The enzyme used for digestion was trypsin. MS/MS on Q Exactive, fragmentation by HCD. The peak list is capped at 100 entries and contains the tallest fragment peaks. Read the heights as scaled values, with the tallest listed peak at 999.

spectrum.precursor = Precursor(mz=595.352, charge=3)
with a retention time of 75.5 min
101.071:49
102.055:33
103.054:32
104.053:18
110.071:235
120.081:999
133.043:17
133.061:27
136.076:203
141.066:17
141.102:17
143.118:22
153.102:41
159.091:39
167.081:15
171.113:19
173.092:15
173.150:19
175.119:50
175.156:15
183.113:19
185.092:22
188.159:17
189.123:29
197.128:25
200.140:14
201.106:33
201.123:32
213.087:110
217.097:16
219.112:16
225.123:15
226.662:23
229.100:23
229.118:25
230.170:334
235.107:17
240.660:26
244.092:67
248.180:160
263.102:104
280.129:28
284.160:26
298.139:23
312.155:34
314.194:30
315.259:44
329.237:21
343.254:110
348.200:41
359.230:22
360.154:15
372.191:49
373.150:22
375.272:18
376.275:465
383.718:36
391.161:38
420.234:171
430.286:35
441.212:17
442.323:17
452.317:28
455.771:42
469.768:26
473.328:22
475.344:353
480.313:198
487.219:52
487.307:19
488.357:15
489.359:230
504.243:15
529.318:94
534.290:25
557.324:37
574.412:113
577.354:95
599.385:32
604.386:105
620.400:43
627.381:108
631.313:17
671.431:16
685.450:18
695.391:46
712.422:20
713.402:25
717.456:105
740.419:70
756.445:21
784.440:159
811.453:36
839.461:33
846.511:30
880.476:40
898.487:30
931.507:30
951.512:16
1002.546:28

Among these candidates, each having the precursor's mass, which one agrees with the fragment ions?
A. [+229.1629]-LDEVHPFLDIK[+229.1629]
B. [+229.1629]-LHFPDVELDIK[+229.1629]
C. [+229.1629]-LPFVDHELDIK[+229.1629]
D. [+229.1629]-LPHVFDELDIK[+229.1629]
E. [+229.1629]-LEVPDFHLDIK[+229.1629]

(B)
Compare the matched b and y ions: 5 for A, 13 for B, 7 for C, 7 for D and 5 for E.

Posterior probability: 99%
Annotated peaks:
y1: 376.275
y2: 489.359
y3: 604.386
y5: 846.511
b1: 343.254
b2: 480.313
b2(2+): 240.660
b3: 627.381
b3(2+): 314.194
b5: 839.461
b5(2+): 420.234
b6(2+): 469.768
b7(2+): 534.290
a1: 315.259
a2: 452.317
a3: 599.385
int. PD-CO: 185.092
int. VE-CO: 201.123
int. PD: 213.087
int. VE: 229.118
int. PDV: 312.155
int. FPD: 360.154
Imm-E: 102.055
Imm-H: 110.071
Imm-F: 120.081
whole tag: 230.170